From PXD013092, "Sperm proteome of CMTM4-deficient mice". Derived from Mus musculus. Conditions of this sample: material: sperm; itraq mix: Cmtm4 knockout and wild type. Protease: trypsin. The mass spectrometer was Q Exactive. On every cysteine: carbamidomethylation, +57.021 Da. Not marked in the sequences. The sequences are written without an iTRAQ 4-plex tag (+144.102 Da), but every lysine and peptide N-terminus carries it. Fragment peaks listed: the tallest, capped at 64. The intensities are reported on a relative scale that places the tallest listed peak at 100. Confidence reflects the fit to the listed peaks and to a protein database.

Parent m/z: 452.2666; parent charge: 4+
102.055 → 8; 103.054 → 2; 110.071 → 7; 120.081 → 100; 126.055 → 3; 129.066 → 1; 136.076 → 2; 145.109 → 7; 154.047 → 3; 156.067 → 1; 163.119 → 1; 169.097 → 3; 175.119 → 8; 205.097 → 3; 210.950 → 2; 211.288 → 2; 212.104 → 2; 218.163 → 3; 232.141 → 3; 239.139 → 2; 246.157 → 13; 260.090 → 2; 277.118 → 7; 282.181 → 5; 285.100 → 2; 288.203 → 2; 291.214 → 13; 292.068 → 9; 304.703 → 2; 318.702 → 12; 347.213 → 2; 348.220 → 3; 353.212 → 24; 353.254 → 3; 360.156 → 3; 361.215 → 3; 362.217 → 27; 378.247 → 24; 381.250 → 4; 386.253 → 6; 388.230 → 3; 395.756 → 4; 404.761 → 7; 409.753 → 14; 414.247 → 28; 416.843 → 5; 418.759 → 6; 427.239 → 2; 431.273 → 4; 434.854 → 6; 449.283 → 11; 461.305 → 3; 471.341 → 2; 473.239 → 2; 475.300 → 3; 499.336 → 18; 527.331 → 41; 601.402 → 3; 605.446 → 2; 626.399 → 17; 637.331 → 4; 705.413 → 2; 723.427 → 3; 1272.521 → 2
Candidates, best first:
1) IGAIHSLIFGGFASK, 99%
PTMs: only the fixed ones | Calculated monoisotopic mass: 1805.0443 Da | Matched intensity: 55% | Bond coverage: 9 of 14 | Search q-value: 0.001 | Measured neutral mass: 1805.037 Da
Ions assigned: 110.07 -> imm H, 120.08 -> imm F, 129.07 -> internal-GA, 145.11 -> tag ion, 205.10 -> internal-FG, 291.21 -> y1, 318.70 -> b5++, 353.21 -> b6-H2O++, 362.22 -> b6++, 378.25 -> y2, 386.25 -> b3, 409.75 -> b7-H2O++, 418.76 -> b7++, 431.27 -> y3-H2O, 449.28 -> y3, 471.34 -> a4, 475.30 -> b8++, 499.34 -> b4, 705.41 -> b6-H2O, 723.43 -> b6